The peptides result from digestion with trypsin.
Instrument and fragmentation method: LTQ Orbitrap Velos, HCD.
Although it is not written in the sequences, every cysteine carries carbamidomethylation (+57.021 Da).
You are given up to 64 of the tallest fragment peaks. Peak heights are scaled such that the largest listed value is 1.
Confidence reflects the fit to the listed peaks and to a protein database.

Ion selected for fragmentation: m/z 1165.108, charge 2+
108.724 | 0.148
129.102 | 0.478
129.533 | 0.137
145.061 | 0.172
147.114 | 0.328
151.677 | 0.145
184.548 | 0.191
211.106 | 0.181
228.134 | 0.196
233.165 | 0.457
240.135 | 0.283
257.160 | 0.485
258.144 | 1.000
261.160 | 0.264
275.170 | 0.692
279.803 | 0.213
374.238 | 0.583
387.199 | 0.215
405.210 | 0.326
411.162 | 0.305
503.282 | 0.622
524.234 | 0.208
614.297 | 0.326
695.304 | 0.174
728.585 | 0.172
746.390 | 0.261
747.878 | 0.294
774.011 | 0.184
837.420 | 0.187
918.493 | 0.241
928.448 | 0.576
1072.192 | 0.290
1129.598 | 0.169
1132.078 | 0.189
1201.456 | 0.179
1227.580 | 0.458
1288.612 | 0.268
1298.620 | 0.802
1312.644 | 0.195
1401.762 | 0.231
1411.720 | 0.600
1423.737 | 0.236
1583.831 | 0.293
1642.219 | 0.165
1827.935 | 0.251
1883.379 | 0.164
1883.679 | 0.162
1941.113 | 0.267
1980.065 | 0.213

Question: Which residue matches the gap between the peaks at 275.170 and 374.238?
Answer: Difference 99.068, in line with valine (V) (residue mass 99.068).

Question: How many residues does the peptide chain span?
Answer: Residue count: 23.

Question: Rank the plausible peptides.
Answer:
- LFGSIGTHDIADALTASGVEVQK (secure, 99%)

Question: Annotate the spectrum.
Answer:
129.102: y(1)-H2O
145.061: int. GS
147.114: y(1)
228.134: int. VQ
233.165: a(2)
257.160: y(2)-H2O
258.144: y(2)-NH3
261.160: b(2)
275.170: y(2)
374.238: y(3)
387.199: b(4)-H2O
405.210: b(4)
411.162: int. GTHD
503.282: y(4)
614.297: b(12)^2
746.390: y(7)
747.878: b(15)-H2O^2
918.493: y(9)
928.448: b(9)
1227.580: b(12)
1298.620: b(13)
1401.762: y(14)
1411.720: b(14)
1583.831: b(16)

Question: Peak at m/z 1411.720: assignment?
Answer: The ion b(14) accounts for m/z 1411.720: the first 14 residues (LFGSIGTHDIADAL), charge 1+.

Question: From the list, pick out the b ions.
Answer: b2, b4, b9, b12, b13, b14 and b16.